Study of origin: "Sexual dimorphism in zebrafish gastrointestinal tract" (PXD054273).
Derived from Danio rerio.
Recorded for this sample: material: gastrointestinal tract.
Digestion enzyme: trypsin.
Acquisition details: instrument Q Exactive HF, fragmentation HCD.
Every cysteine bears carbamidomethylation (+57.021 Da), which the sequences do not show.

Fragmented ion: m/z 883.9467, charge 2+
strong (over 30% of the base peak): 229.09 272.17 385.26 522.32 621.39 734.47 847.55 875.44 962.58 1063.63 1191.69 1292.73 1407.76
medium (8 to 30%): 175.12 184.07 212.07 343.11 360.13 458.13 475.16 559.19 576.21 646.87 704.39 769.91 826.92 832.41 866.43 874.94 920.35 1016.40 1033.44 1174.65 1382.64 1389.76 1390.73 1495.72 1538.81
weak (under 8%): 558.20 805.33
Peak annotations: 175.12 -> y1+ +R, 272.17 -> y2+ +P, 385.26 -> y3+ +L, 522.32 -> y4+ +H, 621.39 -> y5+ +V, 734.47 -> y6+ +I, 847.55 -> y7+ +I, 962.58 -> y8+ +D, 1063.63 -> y9+ +T, 1191.69 -> y10+ +Q, 1292.73 -> y11+ +T, 646.87 -> y11++, 1407.76 -> y12+ +D, 704.39 -> y12++, 1538.81 -> y13+ +M, 769.91 -> y13++, 826.92 -> y14++ +N, 229.09 -> b2+ +NN, 360.13 -> b3+ +M, 475.16 -> b4+ +D, 576.21 -> b5+ +T, 920.35 -> b8+ +QTD, 1033.44 -> b9+ +I, 1382.64 -> b12+ +IVH, 1495.72 -> b13+ +L, 1174.65 -> y10-NH3+, 1389.76 -> y12-H2O+, 1390.73 -> y12-NH3+, 212.07 -> b2-NH3+, 343.11 -> b3-NH3+, 458.13 -> b4-NH3+, 558.20 -> b5-H2O+, 1016.40 -> b9-NH3+, 874.94 -> parent-H2O++, 875.44 -> parent-NH3++
Rank 1: NNMDTQTDIIVHLPR (very strong, 99%)
Elemental formula: C74H123N23O25S; Theoretical neutral mass: 1765.8781 Da; Precursor error: +0.4 ppm; Share of listed intensity explained: 95%; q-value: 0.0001; From protein: Leukocyte elastase inhibitor isoform X1 (serpinb1, A0AC58I2K6); Position in protein: 262-276; Organism: Danio rerio; Order not shown by the fragments: none